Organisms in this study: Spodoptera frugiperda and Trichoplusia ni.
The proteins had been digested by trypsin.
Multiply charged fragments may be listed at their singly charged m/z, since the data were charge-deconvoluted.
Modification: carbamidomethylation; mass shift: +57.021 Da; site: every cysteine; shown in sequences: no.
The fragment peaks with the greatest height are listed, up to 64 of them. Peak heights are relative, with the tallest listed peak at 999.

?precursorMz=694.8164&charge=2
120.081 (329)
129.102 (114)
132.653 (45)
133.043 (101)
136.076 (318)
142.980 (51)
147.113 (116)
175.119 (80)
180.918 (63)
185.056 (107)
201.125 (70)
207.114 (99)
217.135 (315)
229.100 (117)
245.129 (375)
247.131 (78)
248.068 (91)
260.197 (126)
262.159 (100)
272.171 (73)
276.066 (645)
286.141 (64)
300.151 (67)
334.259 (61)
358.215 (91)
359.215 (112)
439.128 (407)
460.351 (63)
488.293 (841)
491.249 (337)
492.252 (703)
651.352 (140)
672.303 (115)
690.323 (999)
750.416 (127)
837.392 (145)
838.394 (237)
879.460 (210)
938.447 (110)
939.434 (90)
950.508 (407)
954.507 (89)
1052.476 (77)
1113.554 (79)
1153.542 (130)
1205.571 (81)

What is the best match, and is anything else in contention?
CDYAEVYPMLK [almost certain]

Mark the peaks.
y1 +K = 147.11 | y2 +L = 260.20 | y4 +PM = 488.29 | y5 +Y = 651.35 | y6 +V = 750.42 | y7 +E = 879.46 | y8 +A = 950.51 | y9 +Y = 1113.55 | b2 +CD = 276.07 | b3 +Y = 439.13 | y1-H2O = 129.10 | a1 = 133.04 | a2 = 248.07 | imm(Y) = 136.08

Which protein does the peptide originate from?
Large ribosomal subunit protein uL16m (LOC113504650, A0A7E5WRD9, Trichoplusia ni), residues 166 to 176.